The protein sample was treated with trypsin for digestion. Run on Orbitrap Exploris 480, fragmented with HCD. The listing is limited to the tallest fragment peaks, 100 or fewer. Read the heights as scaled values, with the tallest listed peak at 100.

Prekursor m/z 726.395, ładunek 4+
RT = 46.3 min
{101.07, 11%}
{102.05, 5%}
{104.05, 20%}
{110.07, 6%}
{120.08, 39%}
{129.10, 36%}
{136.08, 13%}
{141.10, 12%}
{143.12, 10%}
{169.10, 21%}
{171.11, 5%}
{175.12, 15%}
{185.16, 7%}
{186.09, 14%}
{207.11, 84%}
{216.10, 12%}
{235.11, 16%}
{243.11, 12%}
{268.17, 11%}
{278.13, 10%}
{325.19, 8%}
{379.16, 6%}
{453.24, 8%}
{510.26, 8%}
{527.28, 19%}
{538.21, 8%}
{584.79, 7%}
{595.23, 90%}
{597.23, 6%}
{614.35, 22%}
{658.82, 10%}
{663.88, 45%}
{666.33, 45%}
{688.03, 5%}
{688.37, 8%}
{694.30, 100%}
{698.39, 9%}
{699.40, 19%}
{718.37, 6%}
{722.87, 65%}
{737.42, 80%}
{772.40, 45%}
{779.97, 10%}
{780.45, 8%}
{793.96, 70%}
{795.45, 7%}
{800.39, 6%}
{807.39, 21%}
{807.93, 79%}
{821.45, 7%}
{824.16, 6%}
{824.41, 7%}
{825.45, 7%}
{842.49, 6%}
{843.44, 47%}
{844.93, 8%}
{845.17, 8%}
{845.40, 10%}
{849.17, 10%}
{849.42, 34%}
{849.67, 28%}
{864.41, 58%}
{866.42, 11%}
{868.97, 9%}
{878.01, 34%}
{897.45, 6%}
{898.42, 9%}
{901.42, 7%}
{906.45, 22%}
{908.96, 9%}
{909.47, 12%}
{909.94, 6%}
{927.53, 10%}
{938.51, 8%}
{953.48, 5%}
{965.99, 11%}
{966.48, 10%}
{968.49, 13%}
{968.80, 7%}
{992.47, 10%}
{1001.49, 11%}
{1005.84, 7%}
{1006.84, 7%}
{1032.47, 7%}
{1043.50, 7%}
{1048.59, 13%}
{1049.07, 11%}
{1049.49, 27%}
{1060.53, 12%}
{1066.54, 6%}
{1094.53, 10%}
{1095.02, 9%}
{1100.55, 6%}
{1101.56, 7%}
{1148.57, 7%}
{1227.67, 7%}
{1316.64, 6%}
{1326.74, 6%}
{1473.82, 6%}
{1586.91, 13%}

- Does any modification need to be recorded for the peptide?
  No, there is none to report.

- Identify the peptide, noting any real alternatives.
  KLYMRPLPVEVFIPAVGQGIVGMECR
Certainty: 0.99

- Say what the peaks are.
    101.07 imm. Q
  102.05 imm. E
  104.05 imm. M
  120.08 imm. F
  136.08 imm. Y
  141.10 PA-CO internal
  143.12 AV-CO internal
  169.10 PA internal
  171.11 AV internal
  175.12 y1
  186.09 GQ internal
  243.11 GQG internal
  268.17 PAV internal
  278.13 y2
  325.19 PAVG internal
  453.24 PAVGQ internal
  510.26 PAVGQG internal
  538.21 y4
  595.23 y5
  614.35 b10²⁺
  658.82 y13²⁺
  663.88 b11²⁺
  694.30 y6
  699.40 b19³⁺
  737.42 b12²⁺
  793.96 b13²⁺
  807.39 y7
  842.49 b14²⁺
  864.41 y8
  878.01 b15²⁺
  927.53 b16²⁺
  992.47 y9
  1032.47 y10-NH3
  1048.59 b19²⁺
  1049.49 y10
  1148.57 y11
  1316.64 y13
  1326.74 b11
  1473.82 b12
  1586.91 b13

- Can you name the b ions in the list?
  b10, b11, b12, b13, b14, b15, b16 and b19.

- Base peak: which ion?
  The ion y6 gives the peak at m/z 694.30; it corresponds to the last 6 residues (VGMECR), charge 1+.

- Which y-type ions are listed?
  y1, y2, y4, y5, y6, y7, y8, y9, y10, y11 and y13.